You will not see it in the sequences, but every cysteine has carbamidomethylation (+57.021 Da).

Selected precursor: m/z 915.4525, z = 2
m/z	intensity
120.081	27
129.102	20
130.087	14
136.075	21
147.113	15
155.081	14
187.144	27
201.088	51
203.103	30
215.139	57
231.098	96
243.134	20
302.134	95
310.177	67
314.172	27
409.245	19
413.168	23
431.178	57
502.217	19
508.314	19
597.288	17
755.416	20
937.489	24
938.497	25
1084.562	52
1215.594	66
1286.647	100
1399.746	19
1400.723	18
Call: TEAEIAMFDSNIVVYK (prob. 0.99)
Chemical formula: C82H128N18O27S; Matched intensity: 84%; Protein: Coatomer subunit zeta (copz2, Q9MAZ6); Position in protein: 59-74; Order taken from the database: T1-E2, A6-M7, D9-I12
Peak annotations: 147.113 is y(1), 310.177 is y(2), 409.245 is y(3), 508.314 is y(4), 937.489 is y(8), 1084.562 is y(9), 1286.647 is y(11), 1399.746 is y(12), 231.098 is b(2), 302.134 is b(3), 431.178 is b(4), 129.102 is y(1)-H2O, 130.087 is y(1)-NH3, 413.168 is b(4)-H2O, 597.288 is b(6)-H2O, 203.103 is a(2), 201.088 is internal EA, 215.139 is internal EI-CO, 243.134 is internal EI, 314.172 is internal AEI, 120.081 is F immonium, 136.075 is Y immonium, 938.497 is y(8) iso1

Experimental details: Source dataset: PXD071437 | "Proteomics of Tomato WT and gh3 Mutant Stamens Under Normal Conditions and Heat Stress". The sample was obtained from Solanum lycopersicum. The sample: strain: Micro-Tom; material: stamens from 10 mm floral buds. Digestion of the proteins employed trypsin. Analysis was carried out on Q Exactive.